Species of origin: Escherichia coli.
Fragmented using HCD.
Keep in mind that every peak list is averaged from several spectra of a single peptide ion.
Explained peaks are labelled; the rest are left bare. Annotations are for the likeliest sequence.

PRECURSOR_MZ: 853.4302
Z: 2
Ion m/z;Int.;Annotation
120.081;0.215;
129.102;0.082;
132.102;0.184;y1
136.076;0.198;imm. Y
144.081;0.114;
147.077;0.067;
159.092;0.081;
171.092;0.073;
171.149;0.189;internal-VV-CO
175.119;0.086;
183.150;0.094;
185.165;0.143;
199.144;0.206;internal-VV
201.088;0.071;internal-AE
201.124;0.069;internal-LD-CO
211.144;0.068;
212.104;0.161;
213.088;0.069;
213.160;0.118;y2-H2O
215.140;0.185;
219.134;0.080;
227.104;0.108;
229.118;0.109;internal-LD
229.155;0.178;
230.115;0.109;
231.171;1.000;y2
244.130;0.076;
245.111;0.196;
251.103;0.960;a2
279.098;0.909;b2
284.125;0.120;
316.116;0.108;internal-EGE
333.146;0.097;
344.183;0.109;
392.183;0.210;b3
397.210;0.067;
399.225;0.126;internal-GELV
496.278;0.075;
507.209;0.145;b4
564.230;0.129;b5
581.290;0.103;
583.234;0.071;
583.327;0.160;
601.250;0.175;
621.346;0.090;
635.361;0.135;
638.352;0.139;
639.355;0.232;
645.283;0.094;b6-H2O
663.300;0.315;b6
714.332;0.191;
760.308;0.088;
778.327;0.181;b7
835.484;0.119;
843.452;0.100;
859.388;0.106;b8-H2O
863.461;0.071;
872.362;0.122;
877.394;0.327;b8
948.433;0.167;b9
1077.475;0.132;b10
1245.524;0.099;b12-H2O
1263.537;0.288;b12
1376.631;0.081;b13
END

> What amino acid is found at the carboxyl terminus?
Residue: leucine or isoleucine (L/I).

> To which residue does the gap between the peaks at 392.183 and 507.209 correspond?
Gap 115.026: aspartate (D), residue mass 115.027.

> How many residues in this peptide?
Number of residues: 16.

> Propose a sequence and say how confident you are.
DYLDGVDVAEGELVVL
Chance of being right: 99%
Other candidates: -

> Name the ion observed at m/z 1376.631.
m/z 1376.631 is b13: the first 13 residues (DYLDGVDVAEGEL), charge 1+.